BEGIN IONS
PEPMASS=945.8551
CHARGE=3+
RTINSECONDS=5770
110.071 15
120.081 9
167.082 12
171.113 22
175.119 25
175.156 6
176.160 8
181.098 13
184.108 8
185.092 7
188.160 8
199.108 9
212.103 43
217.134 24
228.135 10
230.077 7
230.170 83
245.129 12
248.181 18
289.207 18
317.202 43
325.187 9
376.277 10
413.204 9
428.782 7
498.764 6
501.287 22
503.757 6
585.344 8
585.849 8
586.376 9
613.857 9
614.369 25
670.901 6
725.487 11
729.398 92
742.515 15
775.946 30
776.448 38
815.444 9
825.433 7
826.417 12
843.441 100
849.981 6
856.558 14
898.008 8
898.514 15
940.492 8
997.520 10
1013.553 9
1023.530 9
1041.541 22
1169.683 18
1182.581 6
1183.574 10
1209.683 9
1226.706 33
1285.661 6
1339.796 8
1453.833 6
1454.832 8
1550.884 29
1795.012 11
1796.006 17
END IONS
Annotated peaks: {"y1": 175.12, "y4": 742.52, "y5": 856.56, "y5²⁺": 428.78, "y8": 1169.68, "y8²⁺": 585.34, "y9": 1226.71, "y9²⁺": 613.86, "y10": 1339.80, "y11": 1453.83, "y12": 1550.88, "y12²⁺": 775.95, "y14": 1795.01, "y14²⁺": 898.01, "b1": 317.20, "b3": 501.29, "b4": 614.37, "b5": 729.40, "b6": 843.44, "b7": 940.49, "b8": 1041.54, "b10": 1285.66, "y4-NH3": 725.49, "y9-NH3": 1209.68, "b6-H2O": 825.43, "b6-NH3": 826.42, "b8-H2O": 1023.53, "a1": 289.21, "a4": 586.38, "a6": 815.44, "a8": 1013.55, "int(PS-H2O)": 167.08, "int(LG)": 171.11, "int(PT-H2O)": 181.10, "int(NP-CO)": 184.11, "int(PS)": 185.09, "int(PT)": 199.11, "int(NP)": 212.10, "int(PF-CO)": 217.13, "int(NL)": 228.14, "int(DN)": 230.08, "int(PF)": 245.13, "int(PNL)": 325.19, "int(PSLD)": 413.20, "imm. F": 120.08, "cleaved tag": 230.17, "y8²⁺ isotope": 585.85, "y12²⁺ isotope": 776.45, "y14²⁺ isotope": 898.51, "y11 isotope": 1454.83, "y14 isotope": 1796.01}
Peptide call: [TMT6plex]-SPSLDNPTPFPNLGPSENPLK[TMT6plex]R (0.99)
PTMs: a TMT 6/10/11-plex tag on the N-terminus and a TMT 6/10/11-plex tag on K21; Chemical formula: C121[13C]8H205N31[15N]2O38; Bond coverage: 15 of 21; Protein: Interferon regulatory factor 3 (IRF3, Q14653); Protein's organism: Homo sapiens; Measured neutral mass: 2834.543 Da; Order not fixed by the main ion series: P2-S3, P9-F10, P15-E17, P19-K21

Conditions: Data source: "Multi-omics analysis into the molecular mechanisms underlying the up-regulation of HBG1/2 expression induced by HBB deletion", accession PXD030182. The biological source of the sample is Homo sapiens. Recorded for this sample: strain: HUDEP2; material: cells; mixed conditions: wild type and HBB knockout. The proteins had been digested by trypsin. Setup: LTQ Orbitrap, HCD.